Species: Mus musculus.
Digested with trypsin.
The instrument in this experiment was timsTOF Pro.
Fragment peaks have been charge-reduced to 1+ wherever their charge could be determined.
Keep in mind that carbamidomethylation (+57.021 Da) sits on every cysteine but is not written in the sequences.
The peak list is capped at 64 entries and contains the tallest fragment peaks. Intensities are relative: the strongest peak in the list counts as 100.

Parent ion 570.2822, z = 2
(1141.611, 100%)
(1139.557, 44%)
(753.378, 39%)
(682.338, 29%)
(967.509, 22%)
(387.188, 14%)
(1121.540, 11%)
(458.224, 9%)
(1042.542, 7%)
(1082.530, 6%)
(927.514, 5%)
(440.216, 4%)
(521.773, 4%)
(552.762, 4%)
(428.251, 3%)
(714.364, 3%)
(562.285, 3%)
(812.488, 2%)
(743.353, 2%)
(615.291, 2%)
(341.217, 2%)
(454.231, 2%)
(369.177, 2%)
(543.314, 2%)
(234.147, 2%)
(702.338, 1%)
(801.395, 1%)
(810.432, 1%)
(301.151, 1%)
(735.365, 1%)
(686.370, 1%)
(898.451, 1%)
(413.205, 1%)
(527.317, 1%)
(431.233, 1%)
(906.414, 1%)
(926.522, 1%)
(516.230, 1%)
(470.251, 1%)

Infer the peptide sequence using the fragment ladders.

In neutral form, the 2+ precursor at m/z 570.2822 has a mass of 1138.550 Da.

In the y series, reading runs from the C-terminus and begins at water plus a proton (19.018):
y2 234.147: +215.129 = a gap consistent with K + S
y4 454.231: +220.084 = a gap consistent with G + Y
y6 682.338: +228.107 = a gap consistent with D + L/I, or E + V, or M + P
y7 753.378: +71.040 = A
y? 967.509: +214.131 = a gap consistent with L/I + T
y? 1082.530: +115.021 = D
From the last y ion to the intact peptide (MH+): 57.03 = G

The b series is read from the N-terminus and starts from a proton (1.007):
b? 387.188: +386.181 = residues not identified by this step
b? 458.224: +71.036 = A
b? 743.353: +285.129 = a gap consistent with E + R, or V + W
b? 906.414: +163.061 = Y
Between the last b ion and the whole peptide (MH+ - H2O): 215.13 = a gap consistent with K + S

Across the two ladders, b 743.353 to the complement of y 454.231: 57.02 = G

Result: GD[gap 214.131]A[gap 228.107]GY[gap 215.129], incomplete where a mass is shown.

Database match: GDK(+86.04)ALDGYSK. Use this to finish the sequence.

K(+86.04) accounts for the 214.131 gap (calc. 214.132).
LD accounts for the 228.107 gap (calc. 228.111).
SK accounts for the 215.129 gap (calc. 215.127).
The peptide's calculated mass is 1138.551 Da.

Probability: 90%
Fragment matches:
y2 +SK 234.147
y4 +GY 454.231
y6 +LD 682.338
y7 +A 753.378
y8 +K(+86.04) 967.509
y9 +D 1082.530
b3 +GDK(+86.04) 387.188
b4 +A 458.224
b7 +LDG 743.353
b8 +Y 906.414
y7-18 735.365
b3-18 369.177
b4-18 440.216
prec 1139.557